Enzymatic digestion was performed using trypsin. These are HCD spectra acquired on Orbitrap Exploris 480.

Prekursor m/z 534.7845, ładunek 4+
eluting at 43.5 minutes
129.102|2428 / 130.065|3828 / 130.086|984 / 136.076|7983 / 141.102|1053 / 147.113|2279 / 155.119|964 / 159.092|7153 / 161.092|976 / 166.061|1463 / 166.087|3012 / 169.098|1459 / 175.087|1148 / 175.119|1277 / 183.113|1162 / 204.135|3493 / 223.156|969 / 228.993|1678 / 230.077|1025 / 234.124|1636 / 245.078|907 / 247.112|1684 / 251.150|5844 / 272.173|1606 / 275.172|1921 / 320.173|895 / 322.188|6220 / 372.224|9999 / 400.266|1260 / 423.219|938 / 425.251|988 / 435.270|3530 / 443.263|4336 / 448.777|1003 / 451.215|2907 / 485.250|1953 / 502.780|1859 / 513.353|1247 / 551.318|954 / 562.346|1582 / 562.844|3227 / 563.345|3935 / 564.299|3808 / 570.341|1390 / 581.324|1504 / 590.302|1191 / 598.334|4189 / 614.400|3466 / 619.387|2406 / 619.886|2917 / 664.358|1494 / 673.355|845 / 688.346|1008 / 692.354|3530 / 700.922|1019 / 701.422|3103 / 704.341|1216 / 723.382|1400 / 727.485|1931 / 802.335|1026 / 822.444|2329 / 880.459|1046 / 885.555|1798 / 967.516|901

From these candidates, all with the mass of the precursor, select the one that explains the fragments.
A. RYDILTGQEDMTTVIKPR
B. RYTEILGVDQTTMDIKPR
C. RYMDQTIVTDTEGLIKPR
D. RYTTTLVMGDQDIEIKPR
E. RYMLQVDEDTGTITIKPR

Selected: E, RYMLQVDEDTGTITIKPR.

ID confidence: 99%
Marked peaks: imm. Y 136.076, y1 175.119, y2 272.173, b2 320.173, y3 400.266, a3 423.219, b3 451.215, y4 513.353, y10^2 551.318, b4 564.299, y5 614.400, a5 664.358, y12^2 673.355, b5 692.354, y6 727.485, y8 885.555
Likely interfering peptide: LHALYWDNM(ox)APAGK [z=3] - y1 147.113, y2 204.135, b2 251.150, y3 275.172, b3 322.188, y4 372.224, b4 435.270, y5 443.263, y6 590.302, b5 598.334, y7 704.341